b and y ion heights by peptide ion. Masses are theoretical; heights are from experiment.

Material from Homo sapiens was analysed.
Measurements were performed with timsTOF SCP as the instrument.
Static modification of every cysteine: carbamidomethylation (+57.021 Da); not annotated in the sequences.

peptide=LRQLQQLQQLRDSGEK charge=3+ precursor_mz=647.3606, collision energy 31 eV
1) 420.209 [78] y4
2) 504.801 [92] b8++
3) 511.335 [53] b4
4) 530.773 [99] y9++
5) 760.936 [100] b12++
6) 767.452 [82] b6
7) 804.421 [40] y7
8) 832.963 [93] b14++
9) 897.484 [69] b15++
10) 1060.538 [63] y9

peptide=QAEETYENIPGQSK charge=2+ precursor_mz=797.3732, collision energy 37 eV
1) 516.278 [100] y5
2) 743.405 [33] y7
3) 872.447 [6] y8
4) 1035.510 [38] y9
5) 1078.469 [28] b9

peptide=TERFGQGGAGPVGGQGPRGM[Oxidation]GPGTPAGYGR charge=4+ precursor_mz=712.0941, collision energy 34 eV
1) 620.315 [31] y6
2) 833.390 [73] b8
3) 844.900 [67] y18++
4) 942.960 [100] y20++
5) 961.449 [44] b10

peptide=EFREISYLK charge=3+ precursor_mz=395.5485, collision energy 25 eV
1) 260.197 [41] y2
2) 423.260 [26] y3
3) 433.219 [24] b3
4) 454.764 [66] y7++
5) 510.292 [100] y4
6) 528.298 [16] y8++
7) 562.262 [33] b4
8) 623.376 [24] y5
9) 675.346 [32] b5
10) 752.419 [43] y6
11) 925.441 [24] b7

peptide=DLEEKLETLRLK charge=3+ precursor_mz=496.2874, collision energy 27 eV
1) 358.161 [72] b3
2) 416.298 [38] y3
3) 487.203 [76] b4
4) 500.829 [63] y8++
5) 529.382 [26] y4
6) 629.872 [91] y10++
7) 630.430 [100] y5
8) 759.472 [66] y6
9) 872.556 [48] y7

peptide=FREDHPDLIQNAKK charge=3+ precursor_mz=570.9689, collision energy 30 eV
1) 275.208 [19] y2
2) 343.156 [49] b5++
3) 449.196 [97] b7++
4) 460.288 [32] y4
5) 505.738 [35] b8++
6) 513.801 [61] y9++
7) 548.246 [45] b4
8) 562.280 [53] b9++
9) 582.330 [35] y10++
10) 588.346 [16] y5
11) 626.309 [71] b10++
12) 683.331 [31] b11++
13) 685.305 [32] b5
14) 701.430 [22] y6
15) 718.849 [100] b12++
16) 782.897 [28] b13++
17) 814.515 [25] y7
18) 929.541 [22] y8
19) 1010.469 [23] b8
20) 1026.594 [15] y9

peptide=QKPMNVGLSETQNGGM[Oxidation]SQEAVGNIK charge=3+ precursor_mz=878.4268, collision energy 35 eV
1) 374.240 [53] y3
2) 431.261 [49] y4
3) 473.254 [97] y9++
4) 485.254 [40] b4
5) 530.330 [52] y5
6) 546.771 [6] y10++
7) 599.297 [71] b5
8) 601.367 [85] y6
9) 603.793 [80] y12++
10) 657.330 [74] b12++
11) 660.814 [52] y13++
12) 698.365 [48] b6
13) 714.351 [64] b13++
14) 730.409 [51] y7
15) 742.862 [83] b14++
16) 755.387 [56] b7
17) 771.372 [85] b15++
18) 775.367 [66] y15++
19) 844.890 [35] b16++
20) 858.468 [45] y8
21) 868.471 [100] b8
22) 883.405 [51] y17++
23) 888.406 [60] b17++
24) 939.947 [60] y18++
25) 945.500 [60] y9
26) 952.435 [82] b18++
27) 955.503 [43] b9
28) 968.457 [74] y19++
29) 1075.013 [56] y21++
30) 1084.546 [56] b10
31) 1092.535 [8] y10
32) 1149.557 [53] y11
33) 1189.060 [67] y23++
34) 1206.578 [21] y12
35) 1320.621 [35] y13

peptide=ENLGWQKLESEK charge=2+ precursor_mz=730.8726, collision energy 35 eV
1) 357.177 [51] b3
2) 363.187 [100] y3
3) 414.198 [96] b4
4) 492.230 [53] y4
5) 728.336 [63] b6
6) 733.409 [57] y6
7) 856.431 [41] b7
8) 861.468 [61] y7
9) 1098.558 [91] b9
10) 1104.568 [100] y9

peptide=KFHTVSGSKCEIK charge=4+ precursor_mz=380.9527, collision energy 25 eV
1) 389.239 [65] y3
2) 413.230 [57] b3
3) 514.277 [100] b4
4) 549.270 [86] y4
5) 677.365 [7] y5
6) 821.419 [41] y7
7) 908.451 [24] y8

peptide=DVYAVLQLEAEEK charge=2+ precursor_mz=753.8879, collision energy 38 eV
1) 215.103 [82] b2
2) 276.155 [36] y2
3) 378.166 [81] b3
4) 405.198 [75] y3
5) 449.203 [76] b4
6) 476.235 [100] y4
7) 548.271 [56] b5
8) 605.278 [71] y5
9) 661.356 [8] b6
10) 718.362 [62] y6
11) 789.414 [35] b7
12) 846.420 [56] y7
13) 959.504 [78] y8
14) 1058.573 [60] y9
15) 1129.610 [10] y10
16) 1292.673 [27] y11

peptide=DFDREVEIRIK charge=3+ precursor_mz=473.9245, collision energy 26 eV
1) 332.140 [91] b5++
2) 416.298 [32] y3
3) 529.382 [49] y4
4) 579.336 [100] y9++
5) 652.870 [8] y10++
6) 658.425 [94] y5
7) 663.273 [58] b5

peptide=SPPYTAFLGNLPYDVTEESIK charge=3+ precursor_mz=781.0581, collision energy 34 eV
1) 260.197 [28] y2
2) 546.256 [52] b5
3) 590.790 [100] y10++
4) 605.314 [66] y5
5) 617.293 [58] b6
6) 706.362 [26] y6
7) 764.361 [62] b7
8) 789.406 [81] y14++
9) 805.430 [32] y7
10) 920.457 [59] y8
11) 934.467 [46] b9
12) 1048.510 [53] b10
13) 1079.041 [47] y19++
14) 1083.521 [35] y9
15) 1161.594 [54] b11
16) 1180.573 [45] y10

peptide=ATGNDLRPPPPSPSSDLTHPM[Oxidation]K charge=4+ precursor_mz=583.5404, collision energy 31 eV
1) 294.148 [20] y2
2) 364.688 [48] b7++
3) 391.201 [52] y3
4) 413.214 [30] b8++
5) 459.183 [35] b5
6) 461.741 [87] b9++
7) 472.729 [34] y8++
8) 510.267 [57] b10++
9) 528.260 [37] y4
10) 564.771 [100] y10++
11) 602.309 [50] b12++
12) 608.287 [57] y11++
13) 629.308 [36] y5
14) 656.814 [55] y12++
15) 705.340 [55] y13++
16) 728.369 [12] b7
17) 742.392 [36] y6
18) 753.867 [26] y14++
19) 802.393 [77] y15++
20) 825.421 [63] b8
21) 880.443 [40] y16++
22) 944.451 [31] y8
23) 994.499 [70] y18++
24) 1019.503 [32] b20++
25) 1031.483 [42] y9
26) 1128.535 [35] y10
27) 1130.555 [49] y21++
28) 1203.612 [18] b12
29) 1312.620 [41] y12

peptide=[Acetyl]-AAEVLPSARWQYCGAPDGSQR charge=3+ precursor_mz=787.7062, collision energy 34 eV
1) 314.135 [100] b3
2) 413.203 [54] b4
3) 447.231 [43] y4
4) 526.287 [56] b5
5) 555.735 [58] y10++
6) 659.311 [36] y6
7) 787.369 [37] y8
8) 918.416 [46] y16++
9) 974.958 [33] y17++
10) 1024.492 [53] y18++